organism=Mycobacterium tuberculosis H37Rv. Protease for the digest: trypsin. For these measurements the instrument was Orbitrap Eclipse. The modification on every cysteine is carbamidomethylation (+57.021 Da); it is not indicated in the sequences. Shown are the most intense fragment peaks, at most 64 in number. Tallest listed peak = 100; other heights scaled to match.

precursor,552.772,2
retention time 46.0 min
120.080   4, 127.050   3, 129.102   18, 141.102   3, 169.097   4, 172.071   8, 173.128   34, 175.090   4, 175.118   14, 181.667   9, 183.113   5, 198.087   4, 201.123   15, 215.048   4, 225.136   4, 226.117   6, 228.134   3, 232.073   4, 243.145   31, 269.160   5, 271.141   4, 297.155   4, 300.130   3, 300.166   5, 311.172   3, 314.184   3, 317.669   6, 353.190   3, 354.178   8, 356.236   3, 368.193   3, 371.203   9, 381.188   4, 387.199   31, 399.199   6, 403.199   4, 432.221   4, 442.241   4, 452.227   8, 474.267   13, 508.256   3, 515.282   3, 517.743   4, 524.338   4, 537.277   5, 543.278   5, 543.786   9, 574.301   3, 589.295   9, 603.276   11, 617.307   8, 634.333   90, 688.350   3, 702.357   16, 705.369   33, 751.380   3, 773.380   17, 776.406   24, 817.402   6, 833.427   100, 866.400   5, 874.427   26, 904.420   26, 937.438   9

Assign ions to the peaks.
175.118	y1
387.199	y3
603.276	y5
773.380	y7
904.420	y8
201.123	b2
403.199	b4
183.113	b2-H2O
173.128	a2

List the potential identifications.
TVMAVTDPDR (prob. 99%)

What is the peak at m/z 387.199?
The annotation at m/z 387.199 is y3, which stands for the last 3 residues (PDR), charge 1+.